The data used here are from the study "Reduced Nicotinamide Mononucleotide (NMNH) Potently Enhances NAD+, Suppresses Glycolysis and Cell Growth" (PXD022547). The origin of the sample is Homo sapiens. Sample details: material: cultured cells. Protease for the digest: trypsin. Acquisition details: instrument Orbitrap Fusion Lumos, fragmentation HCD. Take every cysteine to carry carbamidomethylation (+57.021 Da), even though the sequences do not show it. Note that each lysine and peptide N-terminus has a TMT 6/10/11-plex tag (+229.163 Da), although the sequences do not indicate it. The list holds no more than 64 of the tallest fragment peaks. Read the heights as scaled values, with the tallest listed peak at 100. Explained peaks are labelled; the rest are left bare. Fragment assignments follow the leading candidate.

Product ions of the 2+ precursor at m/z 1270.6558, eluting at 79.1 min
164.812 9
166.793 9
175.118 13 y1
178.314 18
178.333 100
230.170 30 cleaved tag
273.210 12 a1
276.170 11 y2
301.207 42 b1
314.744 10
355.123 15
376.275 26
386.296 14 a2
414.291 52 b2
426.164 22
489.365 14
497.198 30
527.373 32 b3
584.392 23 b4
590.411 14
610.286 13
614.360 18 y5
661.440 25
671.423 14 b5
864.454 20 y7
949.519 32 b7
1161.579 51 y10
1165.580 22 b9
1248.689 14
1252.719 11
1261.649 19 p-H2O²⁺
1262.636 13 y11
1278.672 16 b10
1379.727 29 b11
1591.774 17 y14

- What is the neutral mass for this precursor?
  2539.297 Da, where the mass equals 2 times (m/z − 1.00728).

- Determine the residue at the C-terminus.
  Residue: arginine (R).

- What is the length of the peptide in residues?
  Its length is 21 residues.

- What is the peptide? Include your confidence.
  AILGSYDSELTPAEYSPQLTR
Match confidence: 0.99
Other possibilities: none

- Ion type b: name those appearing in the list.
  b1, b2, b3, b4, b5, b7, b9, b10 and b11.